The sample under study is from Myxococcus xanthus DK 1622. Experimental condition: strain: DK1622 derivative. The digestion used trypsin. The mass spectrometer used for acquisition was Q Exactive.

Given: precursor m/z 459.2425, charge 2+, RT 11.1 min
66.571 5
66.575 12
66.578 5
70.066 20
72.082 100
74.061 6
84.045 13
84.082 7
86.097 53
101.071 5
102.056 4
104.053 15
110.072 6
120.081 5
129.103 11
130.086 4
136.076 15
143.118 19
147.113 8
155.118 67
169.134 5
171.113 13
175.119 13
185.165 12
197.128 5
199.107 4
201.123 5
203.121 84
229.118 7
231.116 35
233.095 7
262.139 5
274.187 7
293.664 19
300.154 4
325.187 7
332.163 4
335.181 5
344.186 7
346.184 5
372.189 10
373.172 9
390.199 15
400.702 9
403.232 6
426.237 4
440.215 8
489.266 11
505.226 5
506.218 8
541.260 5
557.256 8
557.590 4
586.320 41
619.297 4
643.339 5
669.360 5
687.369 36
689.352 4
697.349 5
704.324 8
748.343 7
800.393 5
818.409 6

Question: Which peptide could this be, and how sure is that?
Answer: VMTPVQDK
Probability correct: 99%

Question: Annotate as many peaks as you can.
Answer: 147.11 = y1 | 262.14 = y2 | 390.20 = y3 | 489.27 = y4 | 586.32 = y5 | 293.66 = y5^2+ | 687.37 = y6 | 344.19 = y6^2+ | 818.41 = y7 | 231.12 = b2 | 332.16 = b3 | 129.10 = y1-18 | 130.09 = y1-17 | 372.19 = y3-18 | 373.17 = y3-17 | 669.36 = y6-18 | 335.18 = y6-18^2+ | 800.39 = y7-18 | 400.70 = y7-18^2+ | 203.12 = a2 | 169.13 = internal PV-28 | 171.11 = internal TP-28 | 197.13 = internal PV | 199.11 = internal TP | 233.10 = internal MT | 325.19 = internal PVQ | 426.24 = internal TPVQ | 440.22 = internal PVQD | 70.07 = imm P | 72.08 = imm V | 74.06 = imm T | 84.05 = imm Q-17 | 84.08 = imm K-17 | 101.07 = imm Q | 104.05 = imm M

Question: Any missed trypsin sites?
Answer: Missed cleavages: none.